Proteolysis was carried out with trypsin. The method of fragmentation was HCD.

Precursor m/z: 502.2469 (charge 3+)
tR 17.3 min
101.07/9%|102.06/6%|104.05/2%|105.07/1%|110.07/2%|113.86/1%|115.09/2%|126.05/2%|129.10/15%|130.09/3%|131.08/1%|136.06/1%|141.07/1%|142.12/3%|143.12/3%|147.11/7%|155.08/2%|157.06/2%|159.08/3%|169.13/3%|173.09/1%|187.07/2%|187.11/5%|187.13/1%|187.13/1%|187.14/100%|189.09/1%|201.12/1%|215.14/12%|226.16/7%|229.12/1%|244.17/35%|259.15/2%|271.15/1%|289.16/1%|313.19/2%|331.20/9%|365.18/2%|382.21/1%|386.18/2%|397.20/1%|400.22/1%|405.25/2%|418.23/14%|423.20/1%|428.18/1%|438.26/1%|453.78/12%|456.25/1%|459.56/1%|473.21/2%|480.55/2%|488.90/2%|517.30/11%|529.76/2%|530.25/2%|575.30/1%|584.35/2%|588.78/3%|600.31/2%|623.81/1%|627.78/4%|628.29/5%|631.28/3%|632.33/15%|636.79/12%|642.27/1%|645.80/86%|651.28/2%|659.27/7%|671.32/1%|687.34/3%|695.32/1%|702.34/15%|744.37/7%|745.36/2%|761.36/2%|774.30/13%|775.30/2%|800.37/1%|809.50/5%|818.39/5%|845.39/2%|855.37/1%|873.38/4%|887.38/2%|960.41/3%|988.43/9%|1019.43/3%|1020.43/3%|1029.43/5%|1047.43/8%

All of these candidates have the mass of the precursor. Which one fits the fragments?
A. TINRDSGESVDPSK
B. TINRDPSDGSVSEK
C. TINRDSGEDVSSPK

Choice C, TINRDSGEDVSSPK. In terms of matched b and y ions, the counts are 14 for A, 7 for B and 19 for C.

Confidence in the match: very high, 99%
Ion assignments: immonium E (102.06); y1-H2O (129.10); y1-NH3 (130.09); y1 (147.11); internal GE-CO (159.08); internal GE (187.07); internal VS (187.11); a2 (187.14); b2 (215.14); y2-H2O (226.16); y2 (244.17); y5²⁺ (259.15); internal NR (271.15); y3-H2O (313.19); y3 (331.20); internal NRD (386.18); y4-H2O (400.22); y4 (418.23); internal NRDS (473.21); y5 (517.30); y11²⁺ (588.78); b5 (600.31); b12²⁺ (631.28); y6 (632.33); y12-H2O²⁺ (636.79); y12²⁺ (645.80); b6 (687.34); y13²⁺ (702.34); b7 (744.37); y7 (761.36); y8-H2O (800.37); y8 (818.39); b9 (988.43); y10 (1020.43)